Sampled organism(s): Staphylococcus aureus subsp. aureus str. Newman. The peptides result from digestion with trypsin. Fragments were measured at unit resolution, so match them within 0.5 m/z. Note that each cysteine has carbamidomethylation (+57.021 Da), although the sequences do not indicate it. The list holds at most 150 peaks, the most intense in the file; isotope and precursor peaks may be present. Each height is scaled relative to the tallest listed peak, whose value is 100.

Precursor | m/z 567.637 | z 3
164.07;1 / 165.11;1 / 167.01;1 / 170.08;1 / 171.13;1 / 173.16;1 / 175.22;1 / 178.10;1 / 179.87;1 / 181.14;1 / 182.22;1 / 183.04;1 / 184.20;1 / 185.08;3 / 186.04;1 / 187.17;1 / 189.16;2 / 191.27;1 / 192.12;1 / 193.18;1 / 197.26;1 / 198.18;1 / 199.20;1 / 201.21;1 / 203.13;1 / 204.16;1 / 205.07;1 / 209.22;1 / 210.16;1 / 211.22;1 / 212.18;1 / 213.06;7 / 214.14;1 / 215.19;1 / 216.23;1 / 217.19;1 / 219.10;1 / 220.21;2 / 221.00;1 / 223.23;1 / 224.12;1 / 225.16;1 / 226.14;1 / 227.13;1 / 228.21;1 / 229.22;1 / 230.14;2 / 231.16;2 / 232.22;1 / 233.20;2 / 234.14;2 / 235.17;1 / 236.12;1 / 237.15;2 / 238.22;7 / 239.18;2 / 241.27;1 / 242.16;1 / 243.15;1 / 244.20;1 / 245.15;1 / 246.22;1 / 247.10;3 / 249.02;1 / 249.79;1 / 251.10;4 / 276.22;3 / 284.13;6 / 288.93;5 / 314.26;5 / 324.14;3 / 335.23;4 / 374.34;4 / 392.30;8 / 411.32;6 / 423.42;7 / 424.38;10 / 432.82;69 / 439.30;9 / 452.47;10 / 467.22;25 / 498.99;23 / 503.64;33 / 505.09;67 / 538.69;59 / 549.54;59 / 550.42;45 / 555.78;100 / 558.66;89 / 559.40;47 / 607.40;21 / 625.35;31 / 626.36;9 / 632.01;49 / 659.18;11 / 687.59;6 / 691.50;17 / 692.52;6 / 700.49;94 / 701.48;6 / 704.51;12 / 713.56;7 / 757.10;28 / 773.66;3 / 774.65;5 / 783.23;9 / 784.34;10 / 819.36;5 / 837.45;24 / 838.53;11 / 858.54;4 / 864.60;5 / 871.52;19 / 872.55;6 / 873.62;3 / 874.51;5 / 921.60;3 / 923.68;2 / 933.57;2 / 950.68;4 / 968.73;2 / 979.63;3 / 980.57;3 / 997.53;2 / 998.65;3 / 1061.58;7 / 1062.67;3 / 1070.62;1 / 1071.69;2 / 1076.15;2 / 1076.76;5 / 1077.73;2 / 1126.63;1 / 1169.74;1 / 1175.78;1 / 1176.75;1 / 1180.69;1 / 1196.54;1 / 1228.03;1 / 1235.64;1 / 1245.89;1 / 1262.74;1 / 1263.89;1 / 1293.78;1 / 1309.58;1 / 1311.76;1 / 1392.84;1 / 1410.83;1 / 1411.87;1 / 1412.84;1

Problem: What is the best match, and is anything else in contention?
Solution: STLHSVPDCQAITK[+8.0142]K[+8.0142] [very high, 99%]

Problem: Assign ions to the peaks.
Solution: b4++ 220.21, b3-H2O 284.13, y3-H2O 374.34, y3 392.30, y7++ 432.82, b4 439.30, b9++ or y13-H2O+++ 498.99, y13+++ or y4 505.09, y9++ or y14+++ 538.69, y5-NH3 559.40, b6-H2O 607.40, b6 625.35, b6 iso1 626.36, y11++ 632.01, y12-H2O++ 691.50, y12++ 700.49, y6 704.51, y13++ 757.10, b8-H2O 819.36, b8 837.45, b8 iso1 838.53, y7 864.60, y8 979.63, b9 997.53, y9 1076.76, y9 iso1 1077.73

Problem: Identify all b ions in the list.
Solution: b4, b6, b8 and b9.

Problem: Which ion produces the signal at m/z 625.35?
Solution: At m/z 625.35 the ion is b6, which denotes the first 6 residues (STLHSV), charge 1+.

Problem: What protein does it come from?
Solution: Uncharacterized protein (NWMN_1354, A0A0H3KCS1), residues 99 to 113.